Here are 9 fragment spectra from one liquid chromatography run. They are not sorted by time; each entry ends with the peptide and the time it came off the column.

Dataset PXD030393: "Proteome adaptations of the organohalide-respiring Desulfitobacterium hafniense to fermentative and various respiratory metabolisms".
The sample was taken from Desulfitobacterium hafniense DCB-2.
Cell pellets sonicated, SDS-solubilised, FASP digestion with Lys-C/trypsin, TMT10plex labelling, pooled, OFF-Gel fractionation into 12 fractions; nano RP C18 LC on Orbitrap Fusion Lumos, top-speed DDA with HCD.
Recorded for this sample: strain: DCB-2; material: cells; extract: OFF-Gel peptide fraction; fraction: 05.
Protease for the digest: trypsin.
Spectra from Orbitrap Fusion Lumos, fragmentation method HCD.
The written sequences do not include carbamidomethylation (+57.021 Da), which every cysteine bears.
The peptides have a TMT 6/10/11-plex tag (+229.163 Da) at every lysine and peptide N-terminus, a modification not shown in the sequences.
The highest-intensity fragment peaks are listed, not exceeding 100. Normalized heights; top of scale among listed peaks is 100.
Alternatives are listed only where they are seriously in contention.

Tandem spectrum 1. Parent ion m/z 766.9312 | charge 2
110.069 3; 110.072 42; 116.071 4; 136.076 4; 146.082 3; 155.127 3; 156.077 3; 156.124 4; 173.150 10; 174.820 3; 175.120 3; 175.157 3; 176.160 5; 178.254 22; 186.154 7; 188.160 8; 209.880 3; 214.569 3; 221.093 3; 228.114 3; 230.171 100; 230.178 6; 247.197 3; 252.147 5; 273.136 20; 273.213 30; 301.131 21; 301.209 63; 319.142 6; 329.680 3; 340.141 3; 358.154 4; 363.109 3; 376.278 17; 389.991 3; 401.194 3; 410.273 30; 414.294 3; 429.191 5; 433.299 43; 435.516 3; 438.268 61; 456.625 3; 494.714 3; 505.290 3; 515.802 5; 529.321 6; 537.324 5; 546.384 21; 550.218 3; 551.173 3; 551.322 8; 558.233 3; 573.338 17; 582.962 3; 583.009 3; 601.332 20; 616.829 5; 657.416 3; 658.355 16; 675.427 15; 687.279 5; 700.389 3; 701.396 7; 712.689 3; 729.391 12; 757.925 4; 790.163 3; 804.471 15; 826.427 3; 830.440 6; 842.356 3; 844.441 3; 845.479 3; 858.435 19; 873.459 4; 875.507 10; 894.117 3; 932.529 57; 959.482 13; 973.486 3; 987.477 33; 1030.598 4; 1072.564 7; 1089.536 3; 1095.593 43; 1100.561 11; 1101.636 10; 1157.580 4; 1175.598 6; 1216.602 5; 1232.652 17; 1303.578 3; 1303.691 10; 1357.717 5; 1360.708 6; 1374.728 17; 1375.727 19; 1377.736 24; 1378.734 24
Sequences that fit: {"AHYGAEEIGK": "99%"}
Peaks accounted for:
imm. H 110.072
imm. Y 136.076
internal YG 221.093
intact tag 230.171
internal HY-CO 273.136
a(1) 273.213
internal HY 301.131
b(1) 301.209
internal HYG 358.154
y(1) 376.278
a(2) 410.273
internal HYGA 429.191
y(2) 433.299
b(2) 438.268
y(3) 546.384
a(3) 573.338
b(3) 601.332
y(9)++ 616.829
y(4)-H2O 657.416
b(4) 658.355
y(4) 675.427
a(5) 701.396
b(5) 729.391
precursor-H2O++ 757.925
y(5) 804.471
a(6) 830.440
b(6) 858.435
y(6) 875.507
y(7) 932.529
a(7) 959.482
b(7) 987.477
a(8) 1072.564
y(8) 1095.593
b(8) 1100.561
b(9) 1157.580
y(9) 1232.652
tR = 61.3 min

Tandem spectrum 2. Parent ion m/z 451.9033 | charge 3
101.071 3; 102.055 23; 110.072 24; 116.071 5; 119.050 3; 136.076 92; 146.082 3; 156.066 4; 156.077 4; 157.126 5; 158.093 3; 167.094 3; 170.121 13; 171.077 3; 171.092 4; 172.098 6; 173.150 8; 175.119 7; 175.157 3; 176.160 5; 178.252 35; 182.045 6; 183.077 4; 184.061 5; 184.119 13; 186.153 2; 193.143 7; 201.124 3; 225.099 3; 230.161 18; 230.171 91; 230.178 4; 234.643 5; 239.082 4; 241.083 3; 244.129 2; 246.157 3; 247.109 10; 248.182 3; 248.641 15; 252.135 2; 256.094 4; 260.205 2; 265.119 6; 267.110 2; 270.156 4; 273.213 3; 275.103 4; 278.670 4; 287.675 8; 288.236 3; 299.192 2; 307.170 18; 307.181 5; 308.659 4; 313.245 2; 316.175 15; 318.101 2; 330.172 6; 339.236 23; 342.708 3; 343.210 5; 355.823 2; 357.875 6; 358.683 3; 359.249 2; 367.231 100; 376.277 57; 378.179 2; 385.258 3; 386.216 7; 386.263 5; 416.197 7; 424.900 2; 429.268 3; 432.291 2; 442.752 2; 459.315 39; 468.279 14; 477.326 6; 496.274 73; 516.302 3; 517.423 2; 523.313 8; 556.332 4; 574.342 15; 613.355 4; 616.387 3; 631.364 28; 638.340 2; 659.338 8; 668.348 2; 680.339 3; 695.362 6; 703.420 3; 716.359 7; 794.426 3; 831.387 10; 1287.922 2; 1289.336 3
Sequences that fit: {"HEYGDM[Oxidation]K": "99%"}
Peaks accounted for:
imm. E 102.055
imm. H 110.072
imm. Y 136.076
b(1)++ 184.119
intact tag 230.171
b(2)++ 248.641
b(3)++ 330.172
a(1) 339.236
b(4)++ 358.683
y(1)-NH3 359.249
b(1) 367.231
y(1) 376.277
b(5)++ 416.197
y(2)-CH4SO 459.315
a(2) 468.279
b(2) 496.274
y(2) 523.313
y(3)-CH4SO 574.342
y(4)-CH4SO 631.364
y(3) 638.340
b(3) 659.338
y(4) 695.362
b(4) 716.359
y(5)-CH4SO 794.426
b(5) 831.387
tR = 45.1 min

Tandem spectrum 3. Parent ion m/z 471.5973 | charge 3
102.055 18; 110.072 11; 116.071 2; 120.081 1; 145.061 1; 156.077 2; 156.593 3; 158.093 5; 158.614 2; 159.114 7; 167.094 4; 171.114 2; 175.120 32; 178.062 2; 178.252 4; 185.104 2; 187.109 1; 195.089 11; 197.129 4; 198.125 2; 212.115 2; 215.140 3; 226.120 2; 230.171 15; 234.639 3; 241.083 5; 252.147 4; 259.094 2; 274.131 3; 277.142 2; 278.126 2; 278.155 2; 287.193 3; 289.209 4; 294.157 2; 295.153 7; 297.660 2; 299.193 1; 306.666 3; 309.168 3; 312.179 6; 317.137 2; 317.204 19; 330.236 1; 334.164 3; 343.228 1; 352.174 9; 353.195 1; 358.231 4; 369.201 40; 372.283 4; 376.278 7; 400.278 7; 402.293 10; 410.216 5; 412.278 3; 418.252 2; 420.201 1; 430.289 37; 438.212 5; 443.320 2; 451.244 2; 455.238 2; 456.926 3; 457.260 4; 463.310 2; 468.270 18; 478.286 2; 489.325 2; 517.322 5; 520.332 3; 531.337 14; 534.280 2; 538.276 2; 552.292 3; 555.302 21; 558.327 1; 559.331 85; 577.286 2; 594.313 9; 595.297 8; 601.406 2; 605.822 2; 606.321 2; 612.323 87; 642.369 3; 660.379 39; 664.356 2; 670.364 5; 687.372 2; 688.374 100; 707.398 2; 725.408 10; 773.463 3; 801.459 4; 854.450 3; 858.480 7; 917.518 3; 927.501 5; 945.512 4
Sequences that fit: {"SLEEIGSVGHR": "99%"}
Peaks accounted for:
imm. E 102.055
imm. H 110.072
internal GS 145.061
y(2)++ 156.593
y(1)-NH3 158.093
internal SV-CO 159.114
internal GH-CO 167.094
internal IG 171.114
y(1) 175.120
y(3)++ 185.104
internal SV 187.109
internal GH 195.089
intact tag 230.171
y(4)++ 234.639
internal EE-H2O 241.083
internal EE 259.094
y(5)++ 278.155
a(1) 289.209
internal VGH 294.157
y(2)-NH3 295.153
y(6)-H2O++ 297.660
y(6)++ 306.666
y(2) 312.179
b(1) 317.204
y(3)-NH3 352.174
y(3) 369.201
a(2) 402.293
b(2)-H2O 412.278
b(2) 430.289
y(4)-NH3 451.244
y(4) 468.270
a(3) 531.337
y(5)-NH3 538.276
y(5) 555.302
b(3) 559.331
y(6)-H2O 594.313
y(6)-NH3 595.297
y(6) 612.323
a(4) 660.379
b(4)-H2O 670.364
b(4) 688.374
y(7)-H2O 707.398
y(7) 725.408
a(5) 773.463
b(5) 801.459
y(8) 854.450
b(6) 858.480
a(7) 917.518
b(7)-H2O 927.501
b(7) 945.512
tR = 66.6 min

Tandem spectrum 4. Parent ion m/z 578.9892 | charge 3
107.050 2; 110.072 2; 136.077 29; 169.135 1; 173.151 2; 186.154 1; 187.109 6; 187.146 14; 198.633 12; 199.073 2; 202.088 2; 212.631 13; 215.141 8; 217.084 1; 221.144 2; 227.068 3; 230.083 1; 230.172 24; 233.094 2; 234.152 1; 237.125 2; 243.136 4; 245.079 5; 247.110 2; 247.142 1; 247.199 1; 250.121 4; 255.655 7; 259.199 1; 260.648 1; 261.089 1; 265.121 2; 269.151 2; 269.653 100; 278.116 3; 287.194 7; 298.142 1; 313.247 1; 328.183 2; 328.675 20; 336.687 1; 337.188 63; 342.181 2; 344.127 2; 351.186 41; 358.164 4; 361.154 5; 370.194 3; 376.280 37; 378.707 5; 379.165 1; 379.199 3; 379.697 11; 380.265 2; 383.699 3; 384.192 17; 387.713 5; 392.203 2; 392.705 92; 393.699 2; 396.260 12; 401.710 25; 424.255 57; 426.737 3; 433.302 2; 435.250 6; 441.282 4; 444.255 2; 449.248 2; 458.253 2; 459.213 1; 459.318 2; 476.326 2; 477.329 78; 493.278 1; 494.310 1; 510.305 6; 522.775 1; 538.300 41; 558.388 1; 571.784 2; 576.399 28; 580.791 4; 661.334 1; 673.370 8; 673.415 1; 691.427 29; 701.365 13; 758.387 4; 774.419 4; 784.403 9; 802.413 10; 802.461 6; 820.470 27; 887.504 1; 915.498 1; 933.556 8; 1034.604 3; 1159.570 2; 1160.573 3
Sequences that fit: {"GHNYTIEDVTK": "99%"}
Peaks accounted for:
imm. H 110.072
imm. Y 136.077
internal TI-CO 187.146
b(2)++ 212.631
internal TI 215.141
internal ED-CO 217.084
internal ED-H2O 227.068
intact tag 230.172
internal YT-CO 237.125
internal IE 243.136
internal ED 245.079
internal YT-H2O 247.110
internal NY-CO 250.121
a(1) 259.199
b(3)-H2O++ 260.648
internal YT 265.121
b(3)++ 269.653
internal NY 278.116
b(1) 287.194
b(4)-H2O++ 342.181
b(4)++ 351.186
internal IED 358.164
internal NYT-H2O 361.154
y(1) 376.280
internal NYT 379.165
b(5)-H2O++ 392.705
a(2) 396.260
b(5)++ 401.710
b(2) 424.255
b(6)-H2O++ 449.248
b(6)++ 458.253
internal TIED 459.213
y(2)-H2O 459.318
y(2) 477.329
a(3) 510.305
b(7)++ 522.775
b(3) 538.300
y(3)-H2O 558.388
y(3) 576.399
a(4) 673.370
y(4)-H2O 673.415
y(4) 691.427
b(4) 701.365
a(5) 774.419
b(5)-H2O 784.403
b(5) 802.413
y(5)-H2O 802.461
y(5) 820.470
a(6) 887.504
b(6) 915.498
y(6) 933.556
y(7) 1034.604
b(8) 1159.570
b(8) isotope 1160.573
tR = 68.4 min

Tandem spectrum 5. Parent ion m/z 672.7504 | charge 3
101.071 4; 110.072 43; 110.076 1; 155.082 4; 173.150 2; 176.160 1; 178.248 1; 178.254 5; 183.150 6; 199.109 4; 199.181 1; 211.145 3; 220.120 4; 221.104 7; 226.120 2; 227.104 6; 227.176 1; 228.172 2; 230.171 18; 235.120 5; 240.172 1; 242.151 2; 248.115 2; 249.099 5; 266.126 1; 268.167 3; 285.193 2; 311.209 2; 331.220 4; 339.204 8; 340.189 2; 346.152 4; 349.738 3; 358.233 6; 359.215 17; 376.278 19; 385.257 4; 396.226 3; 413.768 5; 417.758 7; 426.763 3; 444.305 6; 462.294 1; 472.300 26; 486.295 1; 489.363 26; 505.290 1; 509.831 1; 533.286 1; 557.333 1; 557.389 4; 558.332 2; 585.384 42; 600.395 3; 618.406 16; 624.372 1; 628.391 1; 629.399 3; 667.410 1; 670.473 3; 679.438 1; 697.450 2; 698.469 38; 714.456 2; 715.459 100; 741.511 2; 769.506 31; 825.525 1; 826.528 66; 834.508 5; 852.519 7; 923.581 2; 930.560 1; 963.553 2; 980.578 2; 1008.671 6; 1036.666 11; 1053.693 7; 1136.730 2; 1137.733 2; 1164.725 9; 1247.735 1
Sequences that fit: {"EIILAGPLQHPELK": "99%"}
Peaks accounted for:
imm. Q 101.071
imm. H 110.072
internal GP 155.082
internal PL-CO 183.150
internal PE-CO 199.109
internal II-CO 199.181
internal PL 211.145
internal AGP 226.120
internal PE 227.104
internal II 227.176
intact tag 230.171
internal HP 235.120
internal LQ 242.151
internal QH 266.126
internal GPL 268.167
a(1) 331.220
internal PLQ 339.204
internal PEL 340.189
y(4)++ 358.233
b(1) 359.215
y(1) 376.278
internal GPLQ 396.226
y(5)-H2O++ 417.758
y(5)++ 426.763
a(2) 444.305
b(2) 472.300
y(2) 489.363
a(3) 557.389
b(3) 585.384
y(3)-H2O 600.395
y(3) 618.406
y(9)++ 624.372
a(4) 670.473
y(4)-H2O 697.450
b(4) 698.469
y(4) 715.459
a(5) 741.511
b(5) 769.506
b(6) 826.528
y(5)-H2O 834.508
y(5) 852.519
b(7) 923.581
y(6)-NH3 963.553
y(6) 980.578
a(8) 1008.671
b(8) 1036.666
a(9) 1136.730
a(9) isotope 1137.733
b(9) 1164.725
y(9) 1247.735
tR = 96.1 min

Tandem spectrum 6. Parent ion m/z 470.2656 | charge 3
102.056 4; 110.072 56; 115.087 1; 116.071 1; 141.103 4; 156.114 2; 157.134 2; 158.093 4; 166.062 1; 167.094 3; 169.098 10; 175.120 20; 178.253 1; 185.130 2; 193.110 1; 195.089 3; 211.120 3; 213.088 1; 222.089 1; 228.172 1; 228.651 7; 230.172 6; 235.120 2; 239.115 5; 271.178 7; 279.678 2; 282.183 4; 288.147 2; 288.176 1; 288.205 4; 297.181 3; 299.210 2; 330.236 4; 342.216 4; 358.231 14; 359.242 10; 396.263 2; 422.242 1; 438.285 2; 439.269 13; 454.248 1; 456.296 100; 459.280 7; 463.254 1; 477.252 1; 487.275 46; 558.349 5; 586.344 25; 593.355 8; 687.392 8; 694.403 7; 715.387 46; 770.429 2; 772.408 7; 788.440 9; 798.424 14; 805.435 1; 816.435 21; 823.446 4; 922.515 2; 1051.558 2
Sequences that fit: {"QEVETHPALR": "99%"}
Peaks accounted for:
imm. E 102.056
imm. H 110.072
internal PA-CO 141.103
internal AL-CO 157.134
y(1)-NH3 158.093
internal PA 169.098
y(1) 175.120
internal AL 185.130
internal TH-CO 211.120
y(4)++ 228.651
intact tag 230.172
internal HP 235.120
internal TH 239.115
y(2)-NH3 271.178
internal PAL 282.183
y(2) 288.205
y(5)++ 297.181
a(1) 330.236
y(3)-NH3 342.216
b(1) 358.231
y(3) 359.242
y(4)-H2O 438.285
y(4)-NH3 439.269
y(4) 456.296
a(2) 459.280
b(6)++ 477.252
b(2) 487.275
a(3) 558.349
b(3) 586.344
y(5) 593.355
a(4) 687.392
y(6) 694.403
b(4) 715.387
a(5) 788.440
b(5)-H2O 798.424
y(7)-H2O 805.435
b(5) 816.435
y(7) 823.446
y(8) 922.515
y(9) 1051.558
tR = 52.6 min

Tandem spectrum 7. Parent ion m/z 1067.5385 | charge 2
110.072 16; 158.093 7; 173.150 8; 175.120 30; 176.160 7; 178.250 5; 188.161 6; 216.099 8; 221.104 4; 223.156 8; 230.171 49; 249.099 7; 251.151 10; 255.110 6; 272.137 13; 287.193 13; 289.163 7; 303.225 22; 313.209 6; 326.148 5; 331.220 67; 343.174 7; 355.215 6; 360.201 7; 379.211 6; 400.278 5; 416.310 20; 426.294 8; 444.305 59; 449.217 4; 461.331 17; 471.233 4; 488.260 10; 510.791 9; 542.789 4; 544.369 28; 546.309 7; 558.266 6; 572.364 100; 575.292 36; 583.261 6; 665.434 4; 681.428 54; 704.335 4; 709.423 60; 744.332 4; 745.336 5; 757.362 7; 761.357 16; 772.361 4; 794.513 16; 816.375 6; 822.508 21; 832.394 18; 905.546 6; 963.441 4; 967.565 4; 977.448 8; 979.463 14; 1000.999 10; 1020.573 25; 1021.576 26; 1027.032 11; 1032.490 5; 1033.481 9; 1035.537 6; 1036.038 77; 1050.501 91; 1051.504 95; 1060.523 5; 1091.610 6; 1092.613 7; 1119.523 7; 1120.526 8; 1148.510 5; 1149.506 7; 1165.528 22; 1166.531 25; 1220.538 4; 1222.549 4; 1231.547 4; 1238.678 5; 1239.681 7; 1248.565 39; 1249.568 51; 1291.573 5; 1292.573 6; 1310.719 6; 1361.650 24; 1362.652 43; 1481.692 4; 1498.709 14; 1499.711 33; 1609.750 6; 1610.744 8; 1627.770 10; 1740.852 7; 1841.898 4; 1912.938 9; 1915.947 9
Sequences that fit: {"TLQHLM[Oxidation]DAFAGESQANR": "99%"}
Peaks accounted for:
imm. H 110.072
y(1)-NH3 158.093
y(1) 175.120
internal SQ 216.099
internal HL-CO 223.156
intact tag 230.171
internal HL 251.151
y(2)-NH3 272.137
y(2) 289.163
a(1) 303.225
b(1) 331.220
y(3)-NH3 343.174
y(3) 360.201
internal LQH 379.211
a(2) 416.310
b(2)-H2O 426.294
b(2) 444.305
y(4)-NH3 471.233
y(4) 488.260
a(3) 544.369
y(5)-NH3 558.266
b(3) 572.364
y(5) 575.292
a(4) 681.428
y(6) 704.335
b(4) 709.423
y(7)-NH3 744.332
y(7) 761.357
a(5) 794.513
b(5) 822.508
y(8) 832.394
b(6)-CH4SO 905.546
y(9) 979.463
b(7)-CH4SO 1020.573
b(7)-CH4SO isotope 1021.576
y(10)-H2O 1032.490
y(10)-NH3 1033.481
precursor-CH4SO++ 1035.537
y(10) 1050.501
y(10) isotope 1051.504
b(8)-CH4SO 1091.610
b(8)-CH4SO isotope 1092.613
y(11)-NH3 1148.510
y(11)-NH3 isotope 1149.506
y(11) 1165.528
y(11) isotope 1166.531
b(9)-CH4SO 1238.678
b(9)-CH4SO isotope 1239.681
y(12)-CH4SO 1248.565
y(12)-CH4SO isotope 1249.568
y(13)-CH4SO 1361.650
y(14)-CH4SO 1498.709
tR = 79.5 min

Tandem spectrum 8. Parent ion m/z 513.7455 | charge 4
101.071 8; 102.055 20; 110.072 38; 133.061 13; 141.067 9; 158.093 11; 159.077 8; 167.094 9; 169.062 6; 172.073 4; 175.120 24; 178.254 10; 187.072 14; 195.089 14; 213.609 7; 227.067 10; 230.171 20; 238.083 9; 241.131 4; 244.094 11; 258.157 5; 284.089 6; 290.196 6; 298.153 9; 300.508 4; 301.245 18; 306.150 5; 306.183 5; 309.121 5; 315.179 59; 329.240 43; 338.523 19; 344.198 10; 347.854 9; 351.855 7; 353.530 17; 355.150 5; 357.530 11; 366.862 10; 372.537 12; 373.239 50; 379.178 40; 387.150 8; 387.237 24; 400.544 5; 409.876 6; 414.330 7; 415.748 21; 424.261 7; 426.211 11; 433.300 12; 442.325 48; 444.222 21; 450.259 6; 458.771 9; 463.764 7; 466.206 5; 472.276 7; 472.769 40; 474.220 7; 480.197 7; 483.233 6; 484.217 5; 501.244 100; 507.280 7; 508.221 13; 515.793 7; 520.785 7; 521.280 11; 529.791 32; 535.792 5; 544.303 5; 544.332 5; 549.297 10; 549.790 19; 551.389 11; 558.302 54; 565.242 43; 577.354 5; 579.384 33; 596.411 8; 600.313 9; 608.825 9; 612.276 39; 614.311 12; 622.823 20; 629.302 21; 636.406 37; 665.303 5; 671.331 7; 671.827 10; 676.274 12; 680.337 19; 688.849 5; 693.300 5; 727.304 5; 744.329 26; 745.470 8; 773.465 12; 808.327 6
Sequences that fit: {"VIHGHGNNGEDQGEGM[Oxidation]R": "99%"}
Peaks accounted for:
imm. Q 101.071
imm. E 102.055
imm. H 110.072
y(1)-NH3 158.093
internal GE-CO 159.077
internal HG-CO 167.094
internal GE-H2O 169.062
internal GN 172.073
y(1) 175.120
internal GE 187.072
internal HG 195.089
intact tag 230.171
internal DQ 244.094
y(2)-CH4SO 258.157
b(3)++ 290.196
a(1) 301.245
y(3)-CH4SO 315.179
b(1) 329.240
b(8)+++ 353.530
b(9)+++ 372.537
y(3) 379.178
b(5)++ 387.237
a(2) 414.330
b(6)++ 415.748
b(2) 442.325
y(4)-CH4SO 444.222
b(7)-H2O++ 463.764
b(7)++ 472.769
y(5)-CH4SO 501.244
y(4) 508.221
b(8)-H2O++ 520.785
b(8)-NH3++ 521.280
b(8)++ 529.791
b(9)-H2O++ 549.297
b(9)-NH3++ 549.790
a(3) 551.389
b(9)++ 558.302
y(5) 565.242
b(3) 579.384
b(10)-NH3++ 614.311
b(10)++ 622.823
y(6)-CH4SO 629.302
b(4) 636.406
b(11)-H2O++ 671.331
b(11)-NH3++ 671.827
y(6)-NH3 676.274
b(11)++ 680.337
y(6) 693.300
y(7)-CH4SO 744.329
a(5) 745.470
b(5) 773.465
y(7) 808.327
tR = 38.2 min

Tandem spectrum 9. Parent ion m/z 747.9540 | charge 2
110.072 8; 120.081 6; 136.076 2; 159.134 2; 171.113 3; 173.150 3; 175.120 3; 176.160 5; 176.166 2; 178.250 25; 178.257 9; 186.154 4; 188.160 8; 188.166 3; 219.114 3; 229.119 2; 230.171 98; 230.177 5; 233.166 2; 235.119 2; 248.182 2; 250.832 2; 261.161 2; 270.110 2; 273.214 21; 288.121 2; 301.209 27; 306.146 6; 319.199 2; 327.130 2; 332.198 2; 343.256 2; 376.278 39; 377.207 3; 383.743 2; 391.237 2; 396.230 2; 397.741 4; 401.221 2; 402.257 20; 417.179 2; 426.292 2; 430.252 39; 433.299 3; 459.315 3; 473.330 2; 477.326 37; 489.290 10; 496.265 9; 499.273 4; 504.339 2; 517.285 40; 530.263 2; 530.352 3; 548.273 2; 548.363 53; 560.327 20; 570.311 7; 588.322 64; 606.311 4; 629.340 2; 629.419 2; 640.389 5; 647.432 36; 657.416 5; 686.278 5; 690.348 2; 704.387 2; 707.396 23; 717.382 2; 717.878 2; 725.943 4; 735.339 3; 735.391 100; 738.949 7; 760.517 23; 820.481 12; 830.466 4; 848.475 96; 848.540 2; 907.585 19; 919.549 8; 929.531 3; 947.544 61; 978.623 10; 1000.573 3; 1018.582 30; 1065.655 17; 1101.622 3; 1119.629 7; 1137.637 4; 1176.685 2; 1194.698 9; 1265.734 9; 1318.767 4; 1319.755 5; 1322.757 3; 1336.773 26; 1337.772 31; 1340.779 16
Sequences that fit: {"AESAFLVATK": "99%"}
Peaks accounted for:
imm. F 120.081
internal VA 171.113
internal AF 219.114
intact tag 230.171
internal FL-CO 233.166
internal FL 261.161
internal ESA-H2O 270.110
a(1) 273.214
internal ESA 288.121
b(1) 301.209
internal SAF 306.146
internal AFL 332.198
y(1) 376.278
a(2) 402.257
b(2) 430.252
y(2)-H2O 459.315
y(2) 477.326
a(3) 489.290
b(3)-H2O 499.273
b(3) 517.285
y(3)-H2O 530.352
y(3) 548.363
a(4) 560.327
b(4)-H2O 570.311
b(4) 588.322
y(4)-H2O 629.419
y(4) 647.432
a(5) 707.396
b(5)-H2O 717.382
b(5) 735.391
precursor-H2O++ 738.949
y(5) 760.517
a(6) 820.481
b(6)-H2O 830.466
b(6) 848.475
y(6) 907.585
a(7) 919.549
b(7)-H2O 929.531
b(7) 947.544
y(7) 978.623
b(8)-H2O 1000.573
b(8) 1018.582
y(8) 1065.655
b(9)-H2O 1101.622
b(9) 1119.629
y(9)-H2O 1176.685
y(9) 1194.698
tR = 89.4 min